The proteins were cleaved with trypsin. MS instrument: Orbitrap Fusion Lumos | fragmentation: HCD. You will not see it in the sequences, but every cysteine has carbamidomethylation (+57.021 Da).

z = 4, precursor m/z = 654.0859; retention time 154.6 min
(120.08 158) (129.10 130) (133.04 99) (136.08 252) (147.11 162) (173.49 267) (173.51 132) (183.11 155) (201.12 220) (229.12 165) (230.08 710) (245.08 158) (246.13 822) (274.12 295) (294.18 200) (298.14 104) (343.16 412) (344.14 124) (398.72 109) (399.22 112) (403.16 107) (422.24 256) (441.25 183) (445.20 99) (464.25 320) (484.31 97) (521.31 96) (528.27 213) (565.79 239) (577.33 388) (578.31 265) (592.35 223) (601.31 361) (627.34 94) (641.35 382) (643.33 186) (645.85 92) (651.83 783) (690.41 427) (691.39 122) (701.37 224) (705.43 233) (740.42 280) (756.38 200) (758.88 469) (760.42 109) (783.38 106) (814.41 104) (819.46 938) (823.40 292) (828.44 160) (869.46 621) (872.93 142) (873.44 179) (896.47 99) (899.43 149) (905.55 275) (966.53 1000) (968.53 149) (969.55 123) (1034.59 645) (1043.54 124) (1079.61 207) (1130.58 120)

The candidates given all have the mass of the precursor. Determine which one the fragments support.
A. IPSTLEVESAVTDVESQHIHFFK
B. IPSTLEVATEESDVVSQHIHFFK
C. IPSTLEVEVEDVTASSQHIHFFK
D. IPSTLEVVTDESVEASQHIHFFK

Candidate C.

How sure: 98%
Fragment assignments: F immonium = 120.08 | y1-H2O = 129.10 | y1 = 147.11 | y2 = 294.18 | internal VED = 344.14 | b4 = 399.22 | y3 = 441.25 | internal PSTLE = 528.27 | y9²⁺ = 565.79 | y4 = 578.31 | y10²⁺ = 601.31 | internal PSTLEV = 627.34 | b6 = 641.35 | y11²⁺ = 651.83 | y5 = 691.39 | y12²⁺ = 701.37 | b7 = 740.42 | y13²⁺ = 758.88 | y14²⁺ = 823.40 | y6 = 828.44 | b8 = 869.46 | y15²⁺ = 872.93 | y15²⁺ 13C = 873.44 | b9 = 968.53 | y8 = 1043.54 | y9 = 1130.58